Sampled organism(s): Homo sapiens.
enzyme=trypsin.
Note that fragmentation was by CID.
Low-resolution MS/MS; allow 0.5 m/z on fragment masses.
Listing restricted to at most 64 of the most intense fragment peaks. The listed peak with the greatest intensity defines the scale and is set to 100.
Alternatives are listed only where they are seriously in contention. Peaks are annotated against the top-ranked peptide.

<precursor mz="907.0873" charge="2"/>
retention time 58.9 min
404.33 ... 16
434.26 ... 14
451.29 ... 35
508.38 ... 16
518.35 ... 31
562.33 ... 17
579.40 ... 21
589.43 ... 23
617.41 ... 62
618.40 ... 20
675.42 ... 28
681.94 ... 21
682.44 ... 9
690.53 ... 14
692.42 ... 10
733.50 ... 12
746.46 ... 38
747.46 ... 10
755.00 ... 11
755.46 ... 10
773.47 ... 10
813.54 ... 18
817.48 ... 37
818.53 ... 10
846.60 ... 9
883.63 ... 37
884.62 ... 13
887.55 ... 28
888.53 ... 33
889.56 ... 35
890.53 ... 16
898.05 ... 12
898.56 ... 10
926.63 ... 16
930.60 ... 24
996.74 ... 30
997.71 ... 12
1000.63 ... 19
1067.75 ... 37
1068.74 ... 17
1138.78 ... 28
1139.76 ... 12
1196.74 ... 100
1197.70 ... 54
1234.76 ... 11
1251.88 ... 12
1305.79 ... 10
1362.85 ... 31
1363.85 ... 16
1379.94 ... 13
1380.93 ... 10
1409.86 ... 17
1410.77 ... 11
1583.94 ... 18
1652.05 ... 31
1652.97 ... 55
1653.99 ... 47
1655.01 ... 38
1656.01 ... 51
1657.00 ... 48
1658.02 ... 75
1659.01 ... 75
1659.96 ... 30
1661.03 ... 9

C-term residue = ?
Lysine [K].

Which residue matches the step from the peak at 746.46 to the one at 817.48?
Observed 71.02, residue mass 71.04, matched to alanine (A).

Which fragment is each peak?
| m/z | ion |
|---|---|
| 451.29 | y1 +K(tmtpro) |
| 883.63 | y2 +K(tmtpro) |
| 996.74 | y3 +L |
| 1067.75 | y4 +A |
| 1138.78 | y5 +A |
| 1251.88 | y6 +L |
| 1379.94 | y7 +Q |
| 690.53 | y7++ |
| 434.26 | b1 +(tmtpro)-E |
| 562.33 | b2 +Q |
| 675.42 | b3 +L |
| 746.46 | b4 +A |
| 817.48 | b5 +A |
| 930.60 | b6 +L |
| 1362.85 | b7 +K(tmtpro) |
| 898.05 | p-H2O++ |
| 747.46 | b4 isotope |
| 818.53 | b5 isotope |
| 884.62 | y2 isotope |
| 997.71 | y3 isotope |
| 1068.74 | y4 isotope |
| 1139.76 | y5 isotope |
| 1363.85 | b7 isotope |
| 1380.93 | y7 isotope |

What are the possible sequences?
(tmtpro)-EQLAALK(tmtpro)K(tmtpro)
P(correct): 99%

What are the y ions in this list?
y1, y2, y3, y4, y5, y6 and y7.